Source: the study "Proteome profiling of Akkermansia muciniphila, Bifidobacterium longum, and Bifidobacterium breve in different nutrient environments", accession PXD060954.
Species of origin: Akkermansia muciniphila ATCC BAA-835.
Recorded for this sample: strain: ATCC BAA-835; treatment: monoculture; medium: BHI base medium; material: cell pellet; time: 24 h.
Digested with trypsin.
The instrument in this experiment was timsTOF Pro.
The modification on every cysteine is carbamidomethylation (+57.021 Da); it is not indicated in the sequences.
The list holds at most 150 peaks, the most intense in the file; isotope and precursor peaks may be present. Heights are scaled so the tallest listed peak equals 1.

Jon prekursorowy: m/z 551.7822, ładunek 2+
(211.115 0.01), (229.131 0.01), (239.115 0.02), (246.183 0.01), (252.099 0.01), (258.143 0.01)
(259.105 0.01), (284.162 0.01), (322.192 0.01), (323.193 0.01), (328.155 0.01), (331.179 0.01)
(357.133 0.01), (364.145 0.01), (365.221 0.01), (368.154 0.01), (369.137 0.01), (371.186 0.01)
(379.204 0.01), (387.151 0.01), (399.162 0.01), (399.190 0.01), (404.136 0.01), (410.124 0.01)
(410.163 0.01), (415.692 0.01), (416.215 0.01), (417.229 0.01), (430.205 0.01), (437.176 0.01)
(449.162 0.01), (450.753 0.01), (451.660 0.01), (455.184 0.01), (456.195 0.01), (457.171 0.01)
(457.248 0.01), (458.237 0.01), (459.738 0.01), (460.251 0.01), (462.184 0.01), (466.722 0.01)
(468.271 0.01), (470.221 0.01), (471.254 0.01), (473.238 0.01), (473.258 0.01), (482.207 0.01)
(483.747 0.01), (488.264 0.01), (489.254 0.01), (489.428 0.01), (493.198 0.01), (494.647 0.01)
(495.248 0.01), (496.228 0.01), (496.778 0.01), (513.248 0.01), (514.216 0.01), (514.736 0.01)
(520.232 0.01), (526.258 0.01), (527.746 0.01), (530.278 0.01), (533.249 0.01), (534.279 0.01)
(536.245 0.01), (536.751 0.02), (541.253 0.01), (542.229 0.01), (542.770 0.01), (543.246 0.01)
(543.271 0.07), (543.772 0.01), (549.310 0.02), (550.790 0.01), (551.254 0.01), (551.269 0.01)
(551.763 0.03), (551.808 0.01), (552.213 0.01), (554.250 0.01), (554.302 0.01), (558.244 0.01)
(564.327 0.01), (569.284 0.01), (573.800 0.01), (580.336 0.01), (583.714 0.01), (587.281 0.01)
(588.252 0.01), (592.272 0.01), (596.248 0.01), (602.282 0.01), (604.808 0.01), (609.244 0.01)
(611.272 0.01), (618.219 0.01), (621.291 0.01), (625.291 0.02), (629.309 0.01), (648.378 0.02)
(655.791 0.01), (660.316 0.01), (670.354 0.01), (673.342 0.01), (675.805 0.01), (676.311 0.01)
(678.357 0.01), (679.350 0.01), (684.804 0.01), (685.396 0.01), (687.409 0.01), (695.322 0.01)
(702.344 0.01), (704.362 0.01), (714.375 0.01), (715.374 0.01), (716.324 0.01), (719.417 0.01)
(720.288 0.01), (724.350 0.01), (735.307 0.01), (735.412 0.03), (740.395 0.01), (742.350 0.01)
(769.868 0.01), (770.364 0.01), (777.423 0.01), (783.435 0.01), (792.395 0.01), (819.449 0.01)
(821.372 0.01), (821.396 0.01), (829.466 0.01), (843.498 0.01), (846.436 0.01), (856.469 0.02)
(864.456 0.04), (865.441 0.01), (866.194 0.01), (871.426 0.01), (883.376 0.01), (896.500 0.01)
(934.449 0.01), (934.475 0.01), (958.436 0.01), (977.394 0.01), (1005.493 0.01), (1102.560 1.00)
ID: QQE[Dehydrated]SVAVFGR - 0.40 / another sequence or form - 0.60
Explained peaks: 379.204 [y3]; 549.310 [y5]; 648.378 [y6]; 735.412 [y7]; 846.436 [y8]; 368.154 [b3]; 455.184 [b4]; 554.250 [b5]; 625.291 [b6]; 724.350 [b7]; 871.426 [b8]; 239.115 [b2-H2O]; 437.176 [b4-H2O]; 536.245 [b5-H2O]; 229.131 [a2]; 526.258 [a5]; 542.770 [p-H2O++]; 543.271 [p-NH3++]; 1102.560 [p]; 543.772 [p-NH3++ isotope]